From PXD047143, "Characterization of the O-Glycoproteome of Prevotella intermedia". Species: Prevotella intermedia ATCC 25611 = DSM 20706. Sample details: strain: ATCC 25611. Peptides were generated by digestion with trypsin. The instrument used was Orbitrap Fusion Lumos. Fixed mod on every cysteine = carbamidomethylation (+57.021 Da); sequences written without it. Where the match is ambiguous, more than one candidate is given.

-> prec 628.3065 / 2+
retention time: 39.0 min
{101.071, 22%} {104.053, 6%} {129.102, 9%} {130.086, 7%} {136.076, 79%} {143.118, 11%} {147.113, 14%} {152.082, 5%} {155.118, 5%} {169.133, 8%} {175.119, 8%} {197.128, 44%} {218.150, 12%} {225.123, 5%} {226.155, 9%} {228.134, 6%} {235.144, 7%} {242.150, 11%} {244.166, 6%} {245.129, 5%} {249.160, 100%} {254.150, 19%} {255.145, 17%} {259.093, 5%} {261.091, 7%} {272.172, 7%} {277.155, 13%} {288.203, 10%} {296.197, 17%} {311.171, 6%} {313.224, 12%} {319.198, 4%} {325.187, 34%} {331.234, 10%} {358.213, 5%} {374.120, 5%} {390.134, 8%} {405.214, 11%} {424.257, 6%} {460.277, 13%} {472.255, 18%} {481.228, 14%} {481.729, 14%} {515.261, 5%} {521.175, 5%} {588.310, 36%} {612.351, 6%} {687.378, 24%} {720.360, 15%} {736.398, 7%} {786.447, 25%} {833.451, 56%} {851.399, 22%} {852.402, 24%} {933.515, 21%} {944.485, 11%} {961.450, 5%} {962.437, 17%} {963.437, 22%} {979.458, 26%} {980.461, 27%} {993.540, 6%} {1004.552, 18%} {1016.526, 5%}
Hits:
* YIQMMEELAK | 99%
Modified residues: none; Formula: C55H90N12O17S2; Monoisotopic mass: 1254.5988 Da; Order not shown by the fragments: Y1-I2, M5-E6
Labelled peaks: y1 (147.113), y2 (218.150), y3 (331.234), y4 (460.277), y6 (720.360), y7 (851.399), y8 (979.458), b2 (277.155), b3 (405.214), y1-H2O (129.102), y1-NH3 (130.086), y3-H2O (313.224), y8-H2O (961.450), y8-NH3 (962.437), y8-H2O++ (481.228), a2 (249.160), internal MEE (390.134), internal MMEE (521.175), immonium Q (101.071), immonium M (104.053), immonium Y (136.076), y8-H2O++ iso1 (481.729), y7 iso1 (852.402), y8 iso1 (980.461)